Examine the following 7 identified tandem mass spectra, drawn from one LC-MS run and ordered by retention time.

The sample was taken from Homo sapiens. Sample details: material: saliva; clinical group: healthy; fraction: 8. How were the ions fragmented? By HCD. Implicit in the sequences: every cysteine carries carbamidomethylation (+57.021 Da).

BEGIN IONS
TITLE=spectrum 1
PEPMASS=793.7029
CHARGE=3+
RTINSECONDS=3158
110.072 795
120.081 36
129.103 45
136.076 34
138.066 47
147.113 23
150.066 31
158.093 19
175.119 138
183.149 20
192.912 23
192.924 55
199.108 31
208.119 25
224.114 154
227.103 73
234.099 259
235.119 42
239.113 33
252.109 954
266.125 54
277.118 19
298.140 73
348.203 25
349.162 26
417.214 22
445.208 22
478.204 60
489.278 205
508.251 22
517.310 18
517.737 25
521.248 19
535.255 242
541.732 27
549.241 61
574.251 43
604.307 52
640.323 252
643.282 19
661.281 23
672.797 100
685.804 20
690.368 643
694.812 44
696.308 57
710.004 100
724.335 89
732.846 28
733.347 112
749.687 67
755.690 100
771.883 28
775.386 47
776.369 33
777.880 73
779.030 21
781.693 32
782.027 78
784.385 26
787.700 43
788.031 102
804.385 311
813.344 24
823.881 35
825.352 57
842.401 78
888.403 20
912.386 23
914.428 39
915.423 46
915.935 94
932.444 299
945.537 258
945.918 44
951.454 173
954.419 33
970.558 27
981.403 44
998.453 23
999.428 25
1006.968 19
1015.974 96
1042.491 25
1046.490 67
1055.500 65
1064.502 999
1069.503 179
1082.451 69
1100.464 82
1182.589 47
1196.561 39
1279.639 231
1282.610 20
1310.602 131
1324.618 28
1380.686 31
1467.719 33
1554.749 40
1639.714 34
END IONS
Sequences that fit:
1. GGHPEAFESSTPLHQAEDSQVR (99%)
Modified residues: none
Chemical formula: C100H151N31O37
Calculated mass: 2378.0887 Da
Precursor neutral mass: 2378.087 Da
Order not fixed by the main ion series: S19-V21
Explained peaks: 175.119 = y1 +R; 489.278 = y4 +SQV; 604.307 = y5 +D; 733.347 = y6 +E; 804.385 = y7 +A; 932.444 = y8 +Q; 1069.503 = y9 +H; 535.255 = y9 2+; 1182.589 = y10 +L; 1279.639 = y11 +P; 640.323 = y11 2+; 1380.686 = y12 +T; 1467.719 = y13 +S; 1554.749 = y14 +S; 777.880 = y14 2+; 842.401 = y15 2+ +E; 915.935 = y16 2+ +F; 951.454 = y17 2+ +A; 1015.974 = y18 2+ +E; 1064.502 = y19 2+ +P; 710.004 = y19 3+; 755.690 = y20 3+ +H; 252.109 = b3 +GGH; 349.162 = b4 +P; 478.204 = b5 +E; 549.241 = b6 +A; 696.308 = b7 +F; 825.352 = b8 +E; 912.386 = b9 +S; 1100.464 = b11 +ST; 1310.602 = b13 +PL; 724.335 = b14 2+ +H; 823.881 = b16 2+ +QA; 888.403 = b17 2+ +E; 945.918 = b18 2+ +D; 158.093 = y1-NH3; 914.428 = y8-H2O; 915.423 = y8-NH3; 1006.968 = y18-H2O 2+; 1055.500 = y19-H2O 2+; 234.099 = b3-H2O; 981.403 = b10-H2O; 1082.451 = b11-H2O; 541.732 = b11-H2O 2+; 224.114 = a3; 521.248 = a6; 1282.610 = a13; 787.700 = p-H2O 3+; 788.031 = p-NH3 3+; 199.108 = int(TP); 227.103 = int(PE); 235.119 = int(HP); 266.125 = int(HQ); 277.118 = int(FE); 298.140 = int(PEA); 348.203 = int(PLH); 445.208 = int(PEAF); 574.251 = int(PEAFE); 661.281 = int(PEAFES); 110.072 = imm H; 120.081 = imm F

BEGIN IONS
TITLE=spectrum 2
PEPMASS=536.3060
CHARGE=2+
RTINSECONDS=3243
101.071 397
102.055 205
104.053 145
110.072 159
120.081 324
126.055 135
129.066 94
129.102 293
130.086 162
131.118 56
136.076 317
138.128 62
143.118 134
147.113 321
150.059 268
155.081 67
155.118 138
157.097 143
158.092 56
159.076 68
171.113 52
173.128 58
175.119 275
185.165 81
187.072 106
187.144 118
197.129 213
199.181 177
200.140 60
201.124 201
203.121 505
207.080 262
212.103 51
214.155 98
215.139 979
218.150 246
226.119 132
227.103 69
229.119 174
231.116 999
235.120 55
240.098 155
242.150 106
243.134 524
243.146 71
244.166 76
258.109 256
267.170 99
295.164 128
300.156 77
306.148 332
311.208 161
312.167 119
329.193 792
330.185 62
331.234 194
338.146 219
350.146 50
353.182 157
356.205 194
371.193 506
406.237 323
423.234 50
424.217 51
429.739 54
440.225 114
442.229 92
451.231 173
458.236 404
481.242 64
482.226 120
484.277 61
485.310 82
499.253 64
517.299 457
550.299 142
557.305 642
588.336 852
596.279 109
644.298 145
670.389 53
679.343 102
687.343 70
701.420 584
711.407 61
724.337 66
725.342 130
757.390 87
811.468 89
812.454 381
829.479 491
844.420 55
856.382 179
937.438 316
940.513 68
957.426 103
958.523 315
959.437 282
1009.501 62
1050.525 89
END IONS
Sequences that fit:
1. (ac)-AEKLAGELAK (95%)
Modified residues: acetylation on the N-terminus
Chemical formula: C47H82N12O16
Calculated mass: 1070.5972 Da
Precursor neutral mass: 1070.597 Da
Order not fixed by the main ion series: A1-K3, G6-E7
Explained peaks: 147.113 = y1 +K; 218.150 = y2 +A; 331.234 = y3 +L; 517.299 = y5 +GE; 588.336 = y6 +A; 701.420 = y7 +L; 371.193 = b3 +(ac)-AEK; 484.277 = b4 +L; 129.102 = y1-H2O; 130.086 = y1-NH3; 200.140 = y2-H2O; 201.124 = y2-NH3; 353.182 = b3-H2O; 102.055 = imm E

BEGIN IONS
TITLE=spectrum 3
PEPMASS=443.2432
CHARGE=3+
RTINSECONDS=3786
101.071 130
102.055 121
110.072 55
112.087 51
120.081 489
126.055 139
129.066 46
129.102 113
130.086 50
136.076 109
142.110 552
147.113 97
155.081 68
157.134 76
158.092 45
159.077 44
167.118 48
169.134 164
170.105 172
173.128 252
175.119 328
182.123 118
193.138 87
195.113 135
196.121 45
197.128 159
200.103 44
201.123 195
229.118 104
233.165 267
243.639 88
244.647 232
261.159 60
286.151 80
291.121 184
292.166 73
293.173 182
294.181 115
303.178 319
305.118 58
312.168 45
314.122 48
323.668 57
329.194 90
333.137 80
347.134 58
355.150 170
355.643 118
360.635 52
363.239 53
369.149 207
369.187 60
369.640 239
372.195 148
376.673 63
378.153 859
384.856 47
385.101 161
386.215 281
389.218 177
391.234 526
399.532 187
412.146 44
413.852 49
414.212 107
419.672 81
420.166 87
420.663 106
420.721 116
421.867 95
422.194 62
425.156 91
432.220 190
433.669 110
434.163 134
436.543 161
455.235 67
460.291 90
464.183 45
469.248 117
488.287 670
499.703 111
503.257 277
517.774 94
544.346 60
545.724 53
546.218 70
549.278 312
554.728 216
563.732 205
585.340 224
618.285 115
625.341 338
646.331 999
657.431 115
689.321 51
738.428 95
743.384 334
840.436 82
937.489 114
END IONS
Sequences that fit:
1. VPPPPPPPYGPGR (98%)
Modified residues: none
Chemical formula: C64H94N16O15
Calculated mass: 1326.7085 Da
Precursor neutral mass: 1326.708 Da
Order not fixed by the main ion series: V1-P2, P11-G12
Explained peaks: 175.119 = y1 +R; 329.194 = y3 +PG; 386.215 = y4 +G; 549.278 = y5 +Y; 646.331 = y6 +P; 323.668 = y6 2+; 743.384 = y7 +P; 372.195 = y7 2+; 840.436 = y8 +P; 420.721 = y8 2+; 937.489 = y9 +P; 469.248 = y9 2+; 517.774 = y10 2+ +P; 197.128 = b2 +VP; 294.181 = b3 +P; 391.234 = b4 +P; 488.287 = b5 +P; 585.340 = b6 +P; 158.092 = y1-NH3; 312.168 = y3-NH3; 369.187 = y4-NH3; 169.134 = a2; 363.239 = a4; 460.291 = a5; 292.166 = int(PPP); 389.218 = int(PPPP); 112.087 = imm R-NH3; 136.076 = imm Y

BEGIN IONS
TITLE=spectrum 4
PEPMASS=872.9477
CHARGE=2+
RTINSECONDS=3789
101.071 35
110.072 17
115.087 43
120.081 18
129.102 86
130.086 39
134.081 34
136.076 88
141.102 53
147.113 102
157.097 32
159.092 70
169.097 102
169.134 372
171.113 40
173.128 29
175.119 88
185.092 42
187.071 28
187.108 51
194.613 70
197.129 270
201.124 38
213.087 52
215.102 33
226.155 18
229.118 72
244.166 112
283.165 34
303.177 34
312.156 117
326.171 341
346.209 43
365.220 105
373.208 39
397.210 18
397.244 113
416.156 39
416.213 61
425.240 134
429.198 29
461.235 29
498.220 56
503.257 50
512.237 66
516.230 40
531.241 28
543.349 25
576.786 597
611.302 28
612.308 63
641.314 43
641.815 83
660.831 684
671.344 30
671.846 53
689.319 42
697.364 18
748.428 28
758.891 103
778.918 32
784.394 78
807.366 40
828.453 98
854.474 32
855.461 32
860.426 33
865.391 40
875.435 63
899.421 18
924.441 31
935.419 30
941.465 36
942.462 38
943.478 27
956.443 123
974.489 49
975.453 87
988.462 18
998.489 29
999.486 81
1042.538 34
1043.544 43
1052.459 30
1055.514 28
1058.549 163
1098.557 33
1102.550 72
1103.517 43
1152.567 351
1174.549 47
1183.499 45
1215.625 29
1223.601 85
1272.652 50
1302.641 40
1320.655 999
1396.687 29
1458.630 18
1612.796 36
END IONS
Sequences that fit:
1. IDPVPAPVGDSHVDGAAK (99%)
Modified residues: none
Chemical formula: C76H121N21O26
Calculated mass: 1743.8792 Da
Precursor neutral mass: 1743.881 Da
Order not fixed by the main ion series: I1-D2, H12-V13, G15-A17
Explained peaks: 147.113 = y1 +K; 346.209 = y4 +GAA; 461.235 = y5 +D; 697.364 = y7 +HV; 784.394 = y8 +S; 899.421 = y9 +D; 956.443 = y10 +G; 1055.514 = y11 +V; 1152.567 = y12 +P; 576.786 = y12 2+; 1223.601 = y13 +A; 612.308 = y13 2+; 1320.655 = y14 +P; 660.831 = y14 2+; 758.891 = y16 2+ +PV; 229.118 = b2 +ID; 326.171 = b3 +P; 425.240 = b4 +V; 129.102 = y1-H2O; 130.086 = y1-NH3; 1302.641 = y14-H2O; 201.124 = a2; 397.244 = a4; 141.102 = int(PA-CO); 157.097 = int(VG); 169.097 = int(PA); 169.134 = int(PV-CO); 185.092 = int(DP-CO); 187.108 = int(VD-CO); 197.129 = int(PV); 213.087 = int(DP); 215.102 = int(VD); 312.156 = int(DPV); 365.220 = int(PVPA); 110.072 = imm H

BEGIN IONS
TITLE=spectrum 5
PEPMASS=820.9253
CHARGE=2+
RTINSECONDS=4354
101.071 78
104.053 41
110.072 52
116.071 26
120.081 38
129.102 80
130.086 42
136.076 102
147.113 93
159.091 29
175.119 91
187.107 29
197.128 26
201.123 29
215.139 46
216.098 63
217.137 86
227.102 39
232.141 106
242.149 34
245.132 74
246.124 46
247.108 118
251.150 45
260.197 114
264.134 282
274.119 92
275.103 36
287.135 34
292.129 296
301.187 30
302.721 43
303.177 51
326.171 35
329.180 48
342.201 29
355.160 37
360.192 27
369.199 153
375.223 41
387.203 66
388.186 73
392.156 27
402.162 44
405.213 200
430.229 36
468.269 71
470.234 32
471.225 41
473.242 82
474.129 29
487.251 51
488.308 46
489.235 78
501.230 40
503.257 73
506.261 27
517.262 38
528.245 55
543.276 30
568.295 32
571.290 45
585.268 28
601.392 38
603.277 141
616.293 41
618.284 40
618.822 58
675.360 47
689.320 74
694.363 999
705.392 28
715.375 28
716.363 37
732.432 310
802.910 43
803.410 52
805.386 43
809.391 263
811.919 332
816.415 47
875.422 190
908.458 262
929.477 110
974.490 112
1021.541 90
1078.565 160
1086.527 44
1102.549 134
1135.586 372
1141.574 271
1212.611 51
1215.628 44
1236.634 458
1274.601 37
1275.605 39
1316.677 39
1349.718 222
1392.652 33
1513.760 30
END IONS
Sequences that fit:
1. QYLTGGLVDPEVHGR (99%)
Modified residues: none
Chemical formula: C72H113N21O23
Calculated mass: 1639.8318 Da
Precursor neutral mass: 1639.836 Da
Order not fixed by the main ion series: Q1-Y2, P10-E11
Explained peaks: 175.119 = y1 +R; 232.141 = y2 +G; 369.199 = y3 +H; 468.269 = y4 +V; 694.363 = y6 +PE; 809.391 = y7 +D; 908.458 = y8 +V; 1021.541 = y9 +L; 1078.565 = y10 +G; 1135.586 = y11 +G; 568.295 = y11 2+; 1236.634 = y12 +T; 618.822 = y12 2+; 1349.718 = y13 +L; 675.360 = y13 2+; 292.129 = b2 +QY; 405.213 = b3 +L; 506.261 = b4 +T; 274.119 = b2-H2O; 275.103 = b2-NH3; 387.203 = b3-H2O; 388.186 = b3-NH3; 489.235 = b4-NH3; 603.277 = b6-NH3; 715.375 = b7-H2O; 716.363 = b7-NH3; 929.477 = b9-H2O; 101.071 = a1; 264.134 = a2; 811.919 = p-H2O 2+; 197.128 = int(LT-H2O); 215.139 = int(LT); 216.098 = int(TGG); 227.102 = int(PE); 326.171 = int(PEV); 329.180 = int(LTGG); 110.072 = imm H; 136.076 = imm Y
Probable second peptide in the scan: VDTNAPDLSLEGPEGK (2+), giving 147.113 = y1; 430.229 = y4; 487.251 = y5; 501.230 = b5; 616.293 = y6; 816.415 = y8; 1141.574 = y11; 1212.611 = y12

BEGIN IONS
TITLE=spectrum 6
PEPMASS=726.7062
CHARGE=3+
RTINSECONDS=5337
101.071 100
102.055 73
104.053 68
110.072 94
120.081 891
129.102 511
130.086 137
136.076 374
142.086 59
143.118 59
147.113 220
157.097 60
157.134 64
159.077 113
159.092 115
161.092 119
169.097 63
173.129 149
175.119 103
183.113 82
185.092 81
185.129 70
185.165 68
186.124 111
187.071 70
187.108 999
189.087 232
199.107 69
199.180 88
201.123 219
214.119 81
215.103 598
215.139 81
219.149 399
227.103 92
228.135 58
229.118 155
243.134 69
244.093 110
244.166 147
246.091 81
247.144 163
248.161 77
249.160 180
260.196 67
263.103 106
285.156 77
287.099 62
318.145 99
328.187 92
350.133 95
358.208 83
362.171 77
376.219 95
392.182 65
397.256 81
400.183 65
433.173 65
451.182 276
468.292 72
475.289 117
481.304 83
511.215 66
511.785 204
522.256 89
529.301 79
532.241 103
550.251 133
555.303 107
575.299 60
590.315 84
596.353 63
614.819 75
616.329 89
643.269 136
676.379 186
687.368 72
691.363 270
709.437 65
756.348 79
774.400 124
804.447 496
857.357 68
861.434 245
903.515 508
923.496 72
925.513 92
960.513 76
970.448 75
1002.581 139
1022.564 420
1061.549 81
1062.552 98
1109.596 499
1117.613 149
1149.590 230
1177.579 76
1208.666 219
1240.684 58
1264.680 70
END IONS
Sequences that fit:
1. DVLDQDGNIVSPSEIQAHLK (99%)
Modified residues: none
Chemical formula: C93H152N26O34
Calculated mass: 2177.0964 Da
Precursor neutral mass: 2177.097 Da
Order not fixed by the main ion series: D1-V2, D4-N8, S13-E14
Explained peaks: 147.113 = y1 +K; 260.196 = y2 +L; 397.256 = y3 +H; 468.292 = y4 +A; 596.353 = y5 +Q; 709.437 = y6 +I; 925.513 = y8 +SE; 1022.564 = y9 +P; 511.785 = y9 2+; 1109.596 = y10 +S; 555.303 = y10 2+; 1208.666 = y11 +V; 215.103 = b2 +DV; 328.187 = b3 +L; 857.357 = b8; 970.448 = b9 +I; 129.102 = y1-H2O; 130.086 = y1-NH3; 187.108 = a2; 285.156 = int(GNI); 287.099 = int(DGN); 400.183 = int(DGNI); 101.071 = imm Q; 102.055 = imm E; 110.072 = imm H

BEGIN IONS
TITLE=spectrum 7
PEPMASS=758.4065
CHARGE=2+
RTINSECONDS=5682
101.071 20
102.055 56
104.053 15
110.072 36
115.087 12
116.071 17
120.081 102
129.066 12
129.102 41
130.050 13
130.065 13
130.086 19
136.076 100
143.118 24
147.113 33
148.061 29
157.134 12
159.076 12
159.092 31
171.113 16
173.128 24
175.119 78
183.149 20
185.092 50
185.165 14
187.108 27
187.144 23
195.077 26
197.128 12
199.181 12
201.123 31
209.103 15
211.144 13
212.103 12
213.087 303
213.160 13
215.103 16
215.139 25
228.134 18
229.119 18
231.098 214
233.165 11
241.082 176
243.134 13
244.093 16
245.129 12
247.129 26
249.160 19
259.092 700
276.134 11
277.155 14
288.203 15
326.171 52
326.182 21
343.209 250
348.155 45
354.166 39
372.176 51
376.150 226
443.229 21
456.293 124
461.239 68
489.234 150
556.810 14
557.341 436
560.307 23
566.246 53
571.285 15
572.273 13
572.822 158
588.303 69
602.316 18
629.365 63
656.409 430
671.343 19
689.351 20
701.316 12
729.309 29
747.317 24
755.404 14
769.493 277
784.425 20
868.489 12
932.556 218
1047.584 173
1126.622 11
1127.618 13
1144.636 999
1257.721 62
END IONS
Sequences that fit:
1. EELPN(deam)YLVTLPAR (99%)
Modified residues: deamidation on N5
Chemical formula: C69H110N16O22
Calculated mass: 1514.7981 Da
Precursor neutral mass: 1514.798 Da
Order not fixed by the main ion series: P11-A12
Explained peaks: 175.119 = y1 +R; 343.209 = y3 +PA; 456.293 = y4 +L; 557.341 = y5 +T; 656.409 = y6 +V; 769.493 = y7 +L; 932.556 = y8 +Y; 1047.584 = y9 +N(deam); 1144.636 = y10 +P; 572.822 = y10 2+; 1257.721 = y11 +L; 629.365 = y11 2+; 259.092 = b2 +EE; 372.176 = b3 +L; 747.317 = b6 +PN(deam)Y; 326.182 = y3-NH3; 1126.622 = y10-H2O; 1127.618 = y10-NH3; 241.082 = b2-H2O; 354.166 = b3-H2O; 566.246 = b5-H2O; 729.309 = b6-H2O; 102.055 = a1; 231.098 = a2; 173.128 = int(VT-CO); 183.149 = int(LP-CO); 185.092 = int(PN(deam)-CO); 185.165 = int(LV-CO); 187.144 = int(TL-CO); 197.128 = int(TL-H2O); 201.123 = int(VT); 211.144 = int(LP); 213.087 = int(PN(deam)); 213.160 = int(LV); 215.139 = int(TL); 243.134 = int(EL); 249.160 = int(YL-CO); 277.155 = int(YL); 326.171 = int(LPN(deam)); 376.150 = int(PN(deam)Y); 489.234 = int(LPN(deam)Y); 588.303 = int(PN(deam)YLV); 689.351 = int(PN(deam)YLVT); 136.076 = imm Y